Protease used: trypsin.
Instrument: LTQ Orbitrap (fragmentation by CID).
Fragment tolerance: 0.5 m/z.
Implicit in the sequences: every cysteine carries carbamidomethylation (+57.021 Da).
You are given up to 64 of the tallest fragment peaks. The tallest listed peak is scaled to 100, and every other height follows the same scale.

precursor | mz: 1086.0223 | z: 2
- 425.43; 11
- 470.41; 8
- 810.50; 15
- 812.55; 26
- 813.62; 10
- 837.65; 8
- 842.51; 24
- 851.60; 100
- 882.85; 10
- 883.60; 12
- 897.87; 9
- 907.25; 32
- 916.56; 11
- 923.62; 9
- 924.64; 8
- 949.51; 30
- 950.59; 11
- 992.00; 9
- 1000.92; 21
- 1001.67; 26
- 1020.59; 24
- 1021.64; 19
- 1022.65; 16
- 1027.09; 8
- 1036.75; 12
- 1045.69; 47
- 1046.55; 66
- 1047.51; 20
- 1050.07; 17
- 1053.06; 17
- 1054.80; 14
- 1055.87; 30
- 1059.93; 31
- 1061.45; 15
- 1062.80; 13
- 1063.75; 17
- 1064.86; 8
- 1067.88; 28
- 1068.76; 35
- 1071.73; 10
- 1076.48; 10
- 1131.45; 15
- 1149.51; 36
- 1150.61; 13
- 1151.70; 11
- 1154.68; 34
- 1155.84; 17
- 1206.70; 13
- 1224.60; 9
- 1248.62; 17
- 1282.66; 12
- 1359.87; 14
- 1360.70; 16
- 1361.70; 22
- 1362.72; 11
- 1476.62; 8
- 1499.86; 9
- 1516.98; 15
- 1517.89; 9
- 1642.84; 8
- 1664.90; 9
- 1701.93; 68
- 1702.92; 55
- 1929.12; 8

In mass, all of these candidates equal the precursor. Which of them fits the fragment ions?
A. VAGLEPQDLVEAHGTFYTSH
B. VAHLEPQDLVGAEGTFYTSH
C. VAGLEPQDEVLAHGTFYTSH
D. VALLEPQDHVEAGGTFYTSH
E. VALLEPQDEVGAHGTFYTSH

VAGLEPQDLVEAHGTFYTSH (A).

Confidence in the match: 99%
Matched peaks: 470.41 is b5, 810.50 is b8, 812.55 is y7, 813.62 is y7 iso1, 851.60 is y15(2+), 907.25 is y16-H2O(2+), 923.62 is b9, 949.51 is y8, 950.59 is y8 iso1, 1020.59 is y9, 1021.64 is y9 iso1, 1036.75 is y19(2+), 1149.51 is y10, 1150.61 is y10 iso1, 1248.62 is y11, 1359.87 is b13, 1361.70 is y12, 1362.72 is y12 iso1, 1476.62 is y13, 1499.86 is b15-H2O, 1664.90 is b16, 1701.93 is y15, 1702.92 is y15 iso1, 1929.12 is b18